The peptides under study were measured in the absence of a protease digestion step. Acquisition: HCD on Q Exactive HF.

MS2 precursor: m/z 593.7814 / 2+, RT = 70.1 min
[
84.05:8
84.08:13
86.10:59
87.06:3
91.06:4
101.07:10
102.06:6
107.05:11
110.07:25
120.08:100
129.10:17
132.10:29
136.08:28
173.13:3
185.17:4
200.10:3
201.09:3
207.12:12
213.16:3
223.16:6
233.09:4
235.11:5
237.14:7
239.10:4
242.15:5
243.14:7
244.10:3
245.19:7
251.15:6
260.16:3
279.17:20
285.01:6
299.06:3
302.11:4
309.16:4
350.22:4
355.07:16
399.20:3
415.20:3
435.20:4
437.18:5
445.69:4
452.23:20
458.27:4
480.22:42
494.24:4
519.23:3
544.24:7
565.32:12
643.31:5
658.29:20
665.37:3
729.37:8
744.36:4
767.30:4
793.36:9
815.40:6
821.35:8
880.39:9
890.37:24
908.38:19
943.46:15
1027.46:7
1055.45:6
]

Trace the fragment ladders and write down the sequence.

At charge 2+, a precursor m/z of 593.7814 gives a neutral mass of 1185.548 Da.

y series read C-terminus first; origin at water plus a proton (19.018):
y1 132.10: +113.08 = L/I
y2 279.17: +147.07 = F
y 643.31: +364.14 = a gap of unknown composition
Subtract the last y ion from the whole peptide (MH+): 543.25 = a gap of unknown composition

The b series goes from the N-terminus, and its starting value is a proton (1.007):
b 415.20: +414.19 = a gap of unknown composition
b 544.24: +129.04 = E
b 658.29: +114.05 = N
b 821.35: +163.06 = Y
b 908.38: +87.03 = S
b 1055.45: +147.07 = F
(MH+ - H2O) less the final b ion: 113.09 = L/I

Combined: [414.19]ENYSFL. These steps give only the mass of each gap. L = Leu or Ile.

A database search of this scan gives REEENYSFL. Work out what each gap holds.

REE accounts for the 414.19 gap (calc. 414.186).
Its calculated mass is 1185.530 Da, and the precursor gives 1185.548.

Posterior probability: 0.99
Matched peaks: 120.08 imm(F), 86.10 imm(L/I), 132.10 y(1), 136.08 imm(Y), 890.37 b(7)-H2O, 279.17 y(2), 658.29 b(5), 908.38 b(7), 207.12 int SF-CO, 880.39 a(7), 793.36 a(6), 821.35 b(6), 84.05 imm(E-H2O), 544.24 b(4), 1027.46 a(8), 102.06 imm(E), 1055.45 b(8), 643.31 y(5), 235.11 int SF, 445.69 b(7)-H2O^2, 87.06 imm(N), 519.23 b(8)-H2O^2, 415.20 b(3), 244.10 int EN